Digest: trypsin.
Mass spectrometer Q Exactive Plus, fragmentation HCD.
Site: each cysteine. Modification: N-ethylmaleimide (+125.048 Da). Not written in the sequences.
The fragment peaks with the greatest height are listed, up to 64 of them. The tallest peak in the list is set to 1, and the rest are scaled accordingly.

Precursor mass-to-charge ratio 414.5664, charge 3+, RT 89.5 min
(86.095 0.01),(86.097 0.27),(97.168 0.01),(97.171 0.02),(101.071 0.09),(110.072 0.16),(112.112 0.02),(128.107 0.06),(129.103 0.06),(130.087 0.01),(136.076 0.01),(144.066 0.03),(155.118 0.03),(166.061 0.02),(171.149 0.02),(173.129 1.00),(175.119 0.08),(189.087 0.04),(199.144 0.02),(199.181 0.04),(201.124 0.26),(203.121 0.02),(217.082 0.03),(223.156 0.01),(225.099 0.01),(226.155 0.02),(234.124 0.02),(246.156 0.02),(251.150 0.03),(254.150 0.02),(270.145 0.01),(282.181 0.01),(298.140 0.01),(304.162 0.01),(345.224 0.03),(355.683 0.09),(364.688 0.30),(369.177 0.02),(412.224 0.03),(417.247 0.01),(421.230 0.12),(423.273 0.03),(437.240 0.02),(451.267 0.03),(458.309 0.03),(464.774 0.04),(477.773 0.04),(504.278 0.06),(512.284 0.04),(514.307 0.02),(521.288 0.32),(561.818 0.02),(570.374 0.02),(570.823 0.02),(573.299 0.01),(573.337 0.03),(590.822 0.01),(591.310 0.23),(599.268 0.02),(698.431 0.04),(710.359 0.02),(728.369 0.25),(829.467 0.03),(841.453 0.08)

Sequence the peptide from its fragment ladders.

Neutral precursor mass: 1240.677 Da, from m/z 414.5664 at charge 3+.

The y series is read from the C-terminus and starts from water plus a proton (19.018):
y1 175.119: +156.101 = R
y2 304.162: +129.043 = E
y3 417.247: +113.085 = L/I
y4 504.278: +87.031 = S
y5 591.310: +87.032 = S
y6 728.369: +137.059 = H
y7 841.453: +113.084 = L/I
The last y ion falls 400.23 short of MH+, which corresponds to an open gap

The steps fix <400.23>LHSSLER, where a mass stands for residues that they leave open. Leu and Ile weigh the same, so both are written L.

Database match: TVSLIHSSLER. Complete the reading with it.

TVSL weighs 400.232, for the gap of 400.23.
Total: 1240.678 Da calculated, 1240.677 Da from the precursor.

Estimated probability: 99%
Peak assignments:
- Imm-L/I, 86.10
- Imm-H, 110.07
- a2, 173.13
- y1, 175.12
- b2, 201.12
- internal IH-28, 223.16
- internal HS, 225.10
- internal IH, 251.15
- b3-18, 270.15
- y2, 304.16
- y6-18^2, 355.68
- y6^2, 364.69
- y7-18^2, 412.22
- y3, 417.25
- y7^2, 421.23
- internal SLIH, 451.27
- y8^2, 477.77
- y4, 504.28
- y9-18^2, 512.28
- y9^2, 521.29
- y10-18^2, 561.82
- y10^2, 570.82
- y5-18, 573.30
- y5, 591.31
- y6-18, 710.36
- y6, 728.37
- y7, 841.45